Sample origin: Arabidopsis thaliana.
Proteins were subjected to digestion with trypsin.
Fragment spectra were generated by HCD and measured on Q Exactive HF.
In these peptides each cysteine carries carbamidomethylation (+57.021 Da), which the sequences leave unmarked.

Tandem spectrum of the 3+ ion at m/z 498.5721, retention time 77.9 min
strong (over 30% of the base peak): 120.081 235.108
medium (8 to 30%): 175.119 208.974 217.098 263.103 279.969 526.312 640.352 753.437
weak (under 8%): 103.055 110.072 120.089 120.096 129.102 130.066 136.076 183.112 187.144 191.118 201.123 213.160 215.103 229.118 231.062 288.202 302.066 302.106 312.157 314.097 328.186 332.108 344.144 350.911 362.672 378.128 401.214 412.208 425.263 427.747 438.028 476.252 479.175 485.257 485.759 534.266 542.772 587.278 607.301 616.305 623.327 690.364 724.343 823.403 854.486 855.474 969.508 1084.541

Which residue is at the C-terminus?
Arginine, i.e. R.

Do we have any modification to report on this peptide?
No, there is none to report.

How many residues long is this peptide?
Length: 12 residues.

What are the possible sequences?
FDFDDTLNTHLR
Estimated confidence: almost certain

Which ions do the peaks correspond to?
110.072,imm(H)
120.081,imm(F)
175.119,y1
231.062,int(DD)
235.108,a2
263.103,b2
288.202,y2
314.097,int(DDT-H2O)
332.108,int(DDT)
378.128,int(DFD)
425.263,y3
427.747,y7(2+)
476.252,y8-H2O(2+)
479.175,int(FDDT)
485.257,y8(2+)
485.759,y8(2+) M+1
526.312,y4
534.266,y9-NH3(2+)
542.772,y9(2+)
607.301,y10-H2O(2+)
616.305,y10(2+)
623.327,y5-NH3
640.352,y5
753.437,y6
854.486,y7
969.508,y8
1084.541,y9

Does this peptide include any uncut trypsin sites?
There are none.